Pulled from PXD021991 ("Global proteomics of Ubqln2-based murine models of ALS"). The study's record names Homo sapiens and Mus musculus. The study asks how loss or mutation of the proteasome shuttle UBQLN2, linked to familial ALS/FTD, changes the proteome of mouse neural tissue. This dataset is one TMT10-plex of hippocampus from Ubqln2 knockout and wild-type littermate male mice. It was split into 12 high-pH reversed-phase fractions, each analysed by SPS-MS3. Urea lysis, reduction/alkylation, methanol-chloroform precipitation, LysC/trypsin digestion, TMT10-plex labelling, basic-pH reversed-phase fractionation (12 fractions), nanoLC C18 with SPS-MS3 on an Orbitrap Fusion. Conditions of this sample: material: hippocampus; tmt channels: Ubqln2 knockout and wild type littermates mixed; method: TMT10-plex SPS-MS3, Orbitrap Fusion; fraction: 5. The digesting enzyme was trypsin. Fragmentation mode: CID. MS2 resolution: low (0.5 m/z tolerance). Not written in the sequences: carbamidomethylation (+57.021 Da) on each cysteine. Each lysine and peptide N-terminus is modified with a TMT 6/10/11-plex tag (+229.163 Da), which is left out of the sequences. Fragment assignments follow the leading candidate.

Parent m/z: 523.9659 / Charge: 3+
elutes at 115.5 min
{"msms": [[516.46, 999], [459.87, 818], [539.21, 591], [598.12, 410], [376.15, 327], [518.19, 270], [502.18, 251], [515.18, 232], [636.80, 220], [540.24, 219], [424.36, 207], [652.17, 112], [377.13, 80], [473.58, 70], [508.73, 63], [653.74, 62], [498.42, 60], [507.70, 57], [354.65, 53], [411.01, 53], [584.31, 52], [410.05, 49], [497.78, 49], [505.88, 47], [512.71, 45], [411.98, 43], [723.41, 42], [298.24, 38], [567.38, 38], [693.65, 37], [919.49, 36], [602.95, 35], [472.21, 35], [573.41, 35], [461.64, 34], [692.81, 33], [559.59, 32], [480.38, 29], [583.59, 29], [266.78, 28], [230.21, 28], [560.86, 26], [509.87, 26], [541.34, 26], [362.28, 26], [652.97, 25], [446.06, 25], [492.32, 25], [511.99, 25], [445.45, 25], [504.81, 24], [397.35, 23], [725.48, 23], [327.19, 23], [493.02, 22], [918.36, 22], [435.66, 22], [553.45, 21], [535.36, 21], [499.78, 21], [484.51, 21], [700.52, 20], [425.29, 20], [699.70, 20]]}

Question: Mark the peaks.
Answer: 376.15 = y1 +K, 539.21 = y2 +Y, 652.17 = y3 +L, 723.41 = y4 +A, 362.28 = y4^2, 424.36 = b5^2, 918.36 = b6 +A, 459.87 = b6^2, 516.46 = b7^2 +L, 598.12 = b8^2 +Y, 518.19 = parent-H2O^3, 377.13 = y1 13C, 540.24 = y2 13C, 652.97 = y3 13C

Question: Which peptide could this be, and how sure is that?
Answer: {"HEGFFALYK": "firm"}

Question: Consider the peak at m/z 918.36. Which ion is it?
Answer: That's b6 at m/z 918.36, in other words the first 6 residues (HEGFFA), charge 1+.

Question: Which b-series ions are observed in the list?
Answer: b5, b6, b7 and b8.

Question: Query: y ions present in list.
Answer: y1, y2, y3 and y4.

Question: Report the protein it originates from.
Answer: Brain mitochondrial carrier protein 1 (SLC25A14, O95258, Homo sapiens), residues 289 to 297 (not unique: other genes encoding it, 1).